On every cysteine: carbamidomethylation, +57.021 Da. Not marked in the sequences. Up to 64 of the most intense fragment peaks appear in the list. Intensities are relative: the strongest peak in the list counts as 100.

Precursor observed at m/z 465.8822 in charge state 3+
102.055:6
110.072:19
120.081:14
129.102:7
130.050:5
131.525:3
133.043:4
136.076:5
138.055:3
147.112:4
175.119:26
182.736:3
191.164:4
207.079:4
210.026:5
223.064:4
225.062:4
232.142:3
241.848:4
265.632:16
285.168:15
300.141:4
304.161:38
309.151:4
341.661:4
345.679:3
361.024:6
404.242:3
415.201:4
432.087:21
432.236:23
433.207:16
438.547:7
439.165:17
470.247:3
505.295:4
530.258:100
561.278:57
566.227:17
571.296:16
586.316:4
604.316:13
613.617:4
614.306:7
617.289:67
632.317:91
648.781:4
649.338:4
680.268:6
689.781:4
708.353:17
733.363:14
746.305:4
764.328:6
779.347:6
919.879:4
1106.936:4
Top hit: RQFEAM[+15.9949]SPEER
Conf.: very high
Could also be: none close
Elemental formula: C57H90N18O21S | Precursor mass error: -0.1 ppm | Observed mass: 1394.625 Da | Residues the ladder does not order: R1-Q2
What each peak is: 175.12 y1, 304.16 y2, 433.21 y3, 530.26 y4, 265.63 y4++, 617.29 y5, 309.15 y5++, 764.33 y6, 285.17 b2, 432.24 b3, 561.28 b4, 632.32 b5, 779.35 b6, 300.14 y5-H2O++, 614.31 b5-H2O, 404.24 a3, 102.06 immonium E, 120.08 immonium F

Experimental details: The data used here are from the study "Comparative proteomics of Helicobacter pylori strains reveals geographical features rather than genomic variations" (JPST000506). Conditions of this sample: organism: Helicobacter pylori. Peptides were produced with trypsin as the protease.